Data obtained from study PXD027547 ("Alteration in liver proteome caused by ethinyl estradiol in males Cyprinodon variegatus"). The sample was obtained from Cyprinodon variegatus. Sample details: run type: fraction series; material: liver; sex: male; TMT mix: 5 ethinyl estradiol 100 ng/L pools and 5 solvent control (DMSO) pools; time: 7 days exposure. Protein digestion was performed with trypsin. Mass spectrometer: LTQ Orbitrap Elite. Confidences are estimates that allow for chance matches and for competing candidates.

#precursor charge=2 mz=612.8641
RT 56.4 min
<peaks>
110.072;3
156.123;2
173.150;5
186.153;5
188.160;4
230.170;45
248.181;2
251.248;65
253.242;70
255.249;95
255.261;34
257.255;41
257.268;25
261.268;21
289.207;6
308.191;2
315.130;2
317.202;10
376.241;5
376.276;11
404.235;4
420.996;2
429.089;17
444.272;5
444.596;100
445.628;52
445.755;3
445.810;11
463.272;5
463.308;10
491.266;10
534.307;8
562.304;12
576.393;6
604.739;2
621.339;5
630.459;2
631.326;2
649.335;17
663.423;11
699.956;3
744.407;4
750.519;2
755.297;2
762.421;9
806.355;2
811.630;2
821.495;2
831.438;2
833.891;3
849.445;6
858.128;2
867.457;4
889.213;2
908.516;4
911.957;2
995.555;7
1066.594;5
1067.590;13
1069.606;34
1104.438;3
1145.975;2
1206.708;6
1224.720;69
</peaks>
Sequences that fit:
1) [TMT6plex]-SSSASLSK[TMT6plex] (confidence 99%)
Modified residues: a TMT 6/10/11-plex tag on the N-terminus and a TMT 6/10/11-plex tag on K8; Molecular formula: C46[13C]8H95N11[15N]2O18; Mass error: +0.8 ppm; Backbone bonds with an ion: 7 of 7; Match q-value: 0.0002; Protein: Phosphoacetylglucosamine mutase (A0A3Q2CJQ5); Protein positions: 132-139; Species: Cyprinodon variegatus; Precursor neutral mass: 1223.714 Da
Marked peaks:
<peaks>
110.072;3 = unknown
156.123;2 = unknown
173.150;5 = unknown
186.153;5 = unknown
188.160;4 = unknown
230.170;45 = whole tag
248.181;2 = unknown
251.248;65 = unknown
253.242;70 = unknown
255.249;95 = unknown
255.261;34 = unknown
257.255;41 = unknown
257.268;25 = unknown
261.268;21 = unknown
289.207;6 = a(1)
308.191;2 = unknown
315.130;2 = unknown
317.202;10 = b(1)
376.241;5 = a(2)
376.276;11 = y(1)
404.235;4 = b(2)
420.996;2 = unknown
429.089;17 = unknown
444.272;5 = unknown
444.596;100 = unknown
445.628;52 = unknown
445.755;3 = unknown
445.810;11 = unknown
463.272;5 = a(3)
463.308;10 = y(2)
491.266;10 = b(3)
534.307;8 = a(4)
562.304;12 = b(4)
576.393;6 = y(3)
604.739;2 = unknown
621.339;5 = a(5)
630.459;2 = unknown
631.326;2 = b(5)-H2O
649.335;17 = b(5)
663.423;11 = y(4)
699.956;3 = unknown
744.407;4 = b(6)-H2O
750.519;2 = unknown
755.297;2 = unknown
762.421;9 = b(6)
806.355;2 = unknown
811.630;2 = unknown
821.495;2 = y(6)
831.438;2 = b(7)-H2O
833.891;3 = unknown
849.445;6 = b(7)
858.128;2 = unknown
867.457;4 = unknown
889.213;2 = unknown
908.516;4 = unknown
911.957;2 = unknown
995.555;7 = unknown
1066.594;5 = unknown
1067.590;13 = unknown
1069.606;34 = unknown
1104.438;3 = unknown
1145.975;2 = unknown
1206.708;6 = unknown
1224.720;69 = prec
</peaks>